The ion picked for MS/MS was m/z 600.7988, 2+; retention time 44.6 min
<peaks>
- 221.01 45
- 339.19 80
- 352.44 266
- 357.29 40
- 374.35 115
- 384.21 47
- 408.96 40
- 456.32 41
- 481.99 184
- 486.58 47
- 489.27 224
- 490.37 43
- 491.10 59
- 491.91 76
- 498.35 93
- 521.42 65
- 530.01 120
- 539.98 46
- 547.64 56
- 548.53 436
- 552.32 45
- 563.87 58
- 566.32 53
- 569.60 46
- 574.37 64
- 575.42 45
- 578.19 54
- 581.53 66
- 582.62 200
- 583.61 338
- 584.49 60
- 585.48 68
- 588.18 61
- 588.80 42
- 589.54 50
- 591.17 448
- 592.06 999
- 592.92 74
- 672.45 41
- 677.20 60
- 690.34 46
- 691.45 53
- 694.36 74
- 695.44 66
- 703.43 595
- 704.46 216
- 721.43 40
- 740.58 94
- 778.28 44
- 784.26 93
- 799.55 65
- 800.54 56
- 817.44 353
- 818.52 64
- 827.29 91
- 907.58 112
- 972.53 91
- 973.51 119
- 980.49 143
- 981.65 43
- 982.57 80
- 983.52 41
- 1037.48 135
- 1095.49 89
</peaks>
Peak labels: 221.01 -> b2; 352.44 -> y6++; 357.29 -> y3-NH3; 374.35 -> y3; 384.21 -> b3; 481.99 -> y8-H2O++; 489.27 -> y4; 490.37 -> y4 13C; 498.35 -> b4; 592.06 -> parent-H2O++; 694.36 -> b6-H2O; 703.43 -> y6; 704.46 -> y6 13C; 817.44 -> y7; 818.52 -> y7 13C; 827.29 -> b7; 980.49 -> y8; 981.65 -> y8 13C; 1037.48 -> y9 or b9-NH3
Suggested sequence: YGYNTLDNLK 99%
Modified residues: none | Monoisotopic mass: 1199.5823 Da | Precursor mass error: +0.7 ppm | Explained intensity: 48% | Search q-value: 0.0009

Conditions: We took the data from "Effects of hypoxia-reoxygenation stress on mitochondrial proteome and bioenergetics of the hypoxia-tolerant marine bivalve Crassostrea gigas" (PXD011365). Derived from Magallana gigas. The sample: material: gill mitochondria. Protease for the digest: trypsin. The spectra were recorded with CID fragmentation. The fragment scans are low resolution (about ±0.5 m/z).